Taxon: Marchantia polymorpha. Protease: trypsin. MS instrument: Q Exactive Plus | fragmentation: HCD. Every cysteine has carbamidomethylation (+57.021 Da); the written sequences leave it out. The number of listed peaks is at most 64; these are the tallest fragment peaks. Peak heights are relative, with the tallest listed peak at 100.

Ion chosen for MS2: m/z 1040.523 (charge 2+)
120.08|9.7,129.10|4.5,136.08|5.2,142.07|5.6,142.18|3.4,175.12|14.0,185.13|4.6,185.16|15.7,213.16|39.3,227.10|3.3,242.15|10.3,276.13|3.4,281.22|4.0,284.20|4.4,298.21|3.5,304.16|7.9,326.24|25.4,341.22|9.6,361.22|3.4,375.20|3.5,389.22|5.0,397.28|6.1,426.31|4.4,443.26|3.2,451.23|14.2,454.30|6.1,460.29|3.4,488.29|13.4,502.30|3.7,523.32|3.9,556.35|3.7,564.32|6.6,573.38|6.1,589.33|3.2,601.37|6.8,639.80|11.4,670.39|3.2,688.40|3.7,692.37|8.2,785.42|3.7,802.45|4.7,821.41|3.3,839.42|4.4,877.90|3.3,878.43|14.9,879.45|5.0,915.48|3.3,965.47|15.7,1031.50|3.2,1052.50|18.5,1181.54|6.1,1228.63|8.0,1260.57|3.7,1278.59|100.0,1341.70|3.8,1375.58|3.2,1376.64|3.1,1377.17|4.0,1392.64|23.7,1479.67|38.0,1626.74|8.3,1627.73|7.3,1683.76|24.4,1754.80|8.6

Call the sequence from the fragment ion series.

Precursor m/z 1040.523, charge 2+, neutral mass 2079.031 Da.

The y series goes from the C-terminus, and its starting value is water plus a proton (19.018):
y1 175.12: +156.10 = R
y2 304.16: +129.04 = E
y3 451.23: +147.07 = F
y4 564.32: +113.09 = L/I
y5 692.37: +128.05 = Q
y6 821.41: +129.04 = E
y7 878.43: +57.02 = G
y8 965.47: +87.04 = S
y9 1052.50: +87.03 = S
y10 1181.54: +129.04 = E
y11 1278.59: +97.05 = P
y12 1392.64: +114.05 = N
y13 1479.67: +87.03 = S
y14 1626.74: +147.07 = F
y15 1683.76: +57.02 = G
y16 1754.80: +71.04 = A
Between the last y ion and the whole peptide (MH+): 325.24 = a gap of unknown composition

b series from the N-terminal end, starting value H+ (1.007):
b2 213.16: +212.15 = tentatively L/I + V, order unknown
b3 326.24: +113.08 = L/I
b4 397.28: +71.04 = A
b5 454.30: +57.02 = G
b6 601.37: +147.07 = F
b7 688.40: +87.03 = S
b8 802.45: +114.05 = N

Putting the steps together: [212.15]LAGFSNPESSGEQLFER. This is not a full sequence. Read L as L or I.

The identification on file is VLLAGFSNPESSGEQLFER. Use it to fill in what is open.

The gap of 212.15 is VL, calculated 212.152.
The peptide's calculated mass is 2079.027 Da.

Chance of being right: 99%
Assigned peaks: 120.08 is immonium F | 175.12 is y1 | 185.13 is internal LA | 185.16 is a2 | 213.16 is b2 | 227.10 is internal PE | 242.15 is internal QL | 276.13 is internal AGF | 298.21 is internal LLA | 304.16 is y2 | 326.24 is b3 | 389.22 is internal QLF | 397.28 is b4 | 426.31 is a5 | 451.23 is y3 | 454.30 is b5 | 564.32 is y4 | 573.38 is a6 | 601.37 is b6 | 639.80 is y11^2+ | 670.39 is b7-H2O | 688.40 is b7 | 692.37 is y5 | 785.42 is b8-NH3 | 802.45 is b8 | 821.41 is y6 | 877.90 is y16^2+ | 878.43 is y7 | 965.47 is y8 | 1052.50 is y9 | 1181.54 is y10 | 1260.57 is y11-H2O | 1278.59 is y11 | 1392.64 is y12 | 1479.67 is y13 | 1626.74 is y14 | 1683.76 is y15 | 1754.80 is y16